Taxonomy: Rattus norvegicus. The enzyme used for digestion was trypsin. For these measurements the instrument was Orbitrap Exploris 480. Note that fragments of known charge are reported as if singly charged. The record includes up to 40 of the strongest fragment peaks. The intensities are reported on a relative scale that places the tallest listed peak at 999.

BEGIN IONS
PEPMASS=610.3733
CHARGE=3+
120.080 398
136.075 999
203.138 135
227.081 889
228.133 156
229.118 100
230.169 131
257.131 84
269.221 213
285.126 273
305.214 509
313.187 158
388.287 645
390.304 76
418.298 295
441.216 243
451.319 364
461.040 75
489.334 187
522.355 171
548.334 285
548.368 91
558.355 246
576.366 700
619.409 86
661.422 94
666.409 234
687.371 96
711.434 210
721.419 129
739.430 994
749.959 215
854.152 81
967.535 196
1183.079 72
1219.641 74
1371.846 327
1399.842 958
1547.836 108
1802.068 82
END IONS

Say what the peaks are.
203.138 y2 +AL, 418.298 b1 +[TMTpro]-L, 489.334 b2 +A, 576.366 b3 +S, 739.430 b4 +Y, 967.535 b6 +LD, 1399.842 b7 +K[TMTpro], 749.959 b8^2+ +V, 313.187 y3-H2O, 558.355 b3-H2O, 721.419 b4-H2O, 390.304 a1, 548.368 a3, 711.434 a4, 1371.846 a7, 228.133 internal VQ, 229.118 internal LD, 548.334 internal DK[TMTpro], 661.422 internal LDK[TMTpro], 136.075 Imm-Y, 305.214 whole tag

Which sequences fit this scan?
1. [TMTpro]-LASYLDK[TMTpro]VQAL (prob. 0.99)

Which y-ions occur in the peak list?
y2.

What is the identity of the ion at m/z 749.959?
Ion: b8^2+. m/z: 749.959. Corresponds to the first 8 residues (LASYLDKV), charge 2+.